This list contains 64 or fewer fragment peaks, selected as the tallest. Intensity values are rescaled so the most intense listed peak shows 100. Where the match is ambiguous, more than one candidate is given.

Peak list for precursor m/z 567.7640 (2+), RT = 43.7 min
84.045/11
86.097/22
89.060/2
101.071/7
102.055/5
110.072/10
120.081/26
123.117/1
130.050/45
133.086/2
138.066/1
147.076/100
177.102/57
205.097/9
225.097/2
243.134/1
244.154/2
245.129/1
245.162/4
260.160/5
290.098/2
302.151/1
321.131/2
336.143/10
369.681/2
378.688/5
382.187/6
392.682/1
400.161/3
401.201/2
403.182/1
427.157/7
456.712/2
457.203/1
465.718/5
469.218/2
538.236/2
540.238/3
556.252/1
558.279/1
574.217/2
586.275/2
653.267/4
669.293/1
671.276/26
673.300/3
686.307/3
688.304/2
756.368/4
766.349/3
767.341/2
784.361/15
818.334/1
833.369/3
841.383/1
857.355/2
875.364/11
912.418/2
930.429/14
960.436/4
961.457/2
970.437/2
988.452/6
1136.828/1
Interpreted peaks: 147.076 is y1, 177.102 is a2, 130.050 is y1-17, 120.081 is immonium F, 671.276 is internal PFHSSD, 86.097 is immonium L/I, 930.429 is y8, 84.045 is immonium Q-17, 875.364 is b8, 110.072 is immonium H, 205.097 is b2, 101.071 is immonium Q, 427.157 is internal HSSD, 382.187 is internal PFH, 988.452 is b9, 260.160 is y2, 465.718 is y8^2, 673.300 is b6, 686.307 is y6, 833.369 is y7, 586.275 is b5, 912.418 is y8-18, 225.097 is internal HS, 469.218 is internal PFHS, 857.355 is b8-18, 290.098 is internal SSD, 456.712 is y8-18^2, 970.437 is b9-18, 243.134 is y2-17, 558.279 is a5, 302.151 is b3, 556.252 is internal PFHSS, 403.182 is internal SSDI, 457.203 is y8-17^2, 245.129 is internal FP
Leading candidate: GFPFHSSDIQ (0.99)
Mods: none
Chemical formula: C52H71N13O16
Calculated mass: 1133.5142 Da
Intensity explained: 82%
Backbone bonds with an ion: 7 of 9
Neutral mass: 1133.513 Da

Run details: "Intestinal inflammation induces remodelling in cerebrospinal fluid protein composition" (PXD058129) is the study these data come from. The sample comes from Mus musculus. Sample details: material: cerebrospinal fluid; extract: ENRICH-iST bead enrichment. enzyme=trypsin. Spectra from Q Exactive.